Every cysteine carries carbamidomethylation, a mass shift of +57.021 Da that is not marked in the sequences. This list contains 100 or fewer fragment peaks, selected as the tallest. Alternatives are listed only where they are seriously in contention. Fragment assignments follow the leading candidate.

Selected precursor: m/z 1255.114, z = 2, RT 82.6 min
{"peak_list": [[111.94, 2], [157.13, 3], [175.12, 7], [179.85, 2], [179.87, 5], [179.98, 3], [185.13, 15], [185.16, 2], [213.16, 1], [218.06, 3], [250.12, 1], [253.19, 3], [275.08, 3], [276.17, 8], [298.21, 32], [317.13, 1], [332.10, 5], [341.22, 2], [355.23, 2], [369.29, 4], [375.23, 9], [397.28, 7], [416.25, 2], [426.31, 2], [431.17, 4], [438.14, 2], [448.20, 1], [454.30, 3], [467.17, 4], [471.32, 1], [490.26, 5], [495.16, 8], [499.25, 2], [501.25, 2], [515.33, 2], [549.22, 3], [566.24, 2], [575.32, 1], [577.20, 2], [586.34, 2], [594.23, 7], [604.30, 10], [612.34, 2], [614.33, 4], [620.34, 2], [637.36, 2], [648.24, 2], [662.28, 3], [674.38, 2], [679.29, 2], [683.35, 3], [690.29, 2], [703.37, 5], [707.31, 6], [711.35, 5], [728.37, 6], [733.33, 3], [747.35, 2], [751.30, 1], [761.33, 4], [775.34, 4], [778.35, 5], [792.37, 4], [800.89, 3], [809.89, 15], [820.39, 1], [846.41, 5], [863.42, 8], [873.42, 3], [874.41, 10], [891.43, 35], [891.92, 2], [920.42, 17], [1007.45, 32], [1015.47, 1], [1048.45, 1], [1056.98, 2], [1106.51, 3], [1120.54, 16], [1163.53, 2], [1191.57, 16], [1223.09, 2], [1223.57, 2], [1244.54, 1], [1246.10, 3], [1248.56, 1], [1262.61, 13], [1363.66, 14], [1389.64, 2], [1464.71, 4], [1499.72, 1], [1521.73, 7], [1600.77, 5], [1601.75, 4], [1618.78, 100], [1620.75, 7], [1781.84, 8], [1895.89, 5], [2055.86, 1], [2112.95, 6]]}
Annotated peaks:
- y1 +R, 175.12
- y2 +T, 276.17
- y3 +V, 375.23
- y4 +D, 490.26
- y5 +N, 604.30
- y6 +V, 703.37
- y8 +GC, 920.42
- y9 +S, 1007.45
- y10 +L, 1120.54
- y11 +A, 1191.57
- y12 +A, 1262.61
- y13 +T, 1363.66
- y14 +T, 1464.71
- y15 +G, 1521.73
- y16 +P, 1618.78
- y16++, 809.89
- y17 +Y, 1781.84
- y18 +N, 1895.89
- y20 +GC, 2112.95
- y20++, 1056.98
- y21++ +V, 1106.51
- b2 +AL, 185.13
- b3 +L, 298.21
- b4 +V, 397.28
- b5 +G, 454.30
- b6 +C, 614.33
- b7 +N, 728.37
- b8 +Y, 891.43
- y16-H2O, 1600.77
- y16-NH3, 1601.75
- y16-H2O++, 800.89
- y20-NH3++, 1048.45
- b7-NH3, 711.35
- b8-H2O, 873.42
- b8-NH3, 874.41
- a2, 157.13
- a4, 369.29
- a5, 426.31
- a6, 586.34
- precursor-H2O++, 1246.10
- int. LV-CO, 185.16
- int. LV, 213.16
- int. GC, 218.06
- int. CN, 275.08
- int. VGC, 317.13
- int. GCN, 332.10
- int. VGCN, 431.17
- int. CNY, 438.14
- int. GCNY, 495.16
- int. PGTTAA, 499.25
Possible identities:
1) ALLVGCNYPGTTAALSGCVNDVTR	99%
PTMs: only the fixed ones
Matched intensity: 78%
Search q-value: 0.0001
Species: Marchantia polymorpha
Order not shown by the fragments: A1-L2, G17-C18

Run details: The sample is from Marchantia polymorpha. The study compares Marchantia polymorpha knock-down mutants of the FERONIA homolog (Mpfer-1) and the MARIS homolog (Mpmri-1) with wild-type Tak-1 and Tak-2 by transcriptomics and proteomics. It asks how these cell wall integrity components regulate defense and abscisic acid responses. Conditions of this sample: run type: fraction series; material: thallus with rhizoids; pooled conditions: Tak-1, Tak-2, Mpfer-1, Mpmri-1; extract: strong cation exchange fractionation; fraction: SCX fraction 7. enzyme=trypsin. Spectra were recorded on Q Exactive Plus using HCD fragmentation.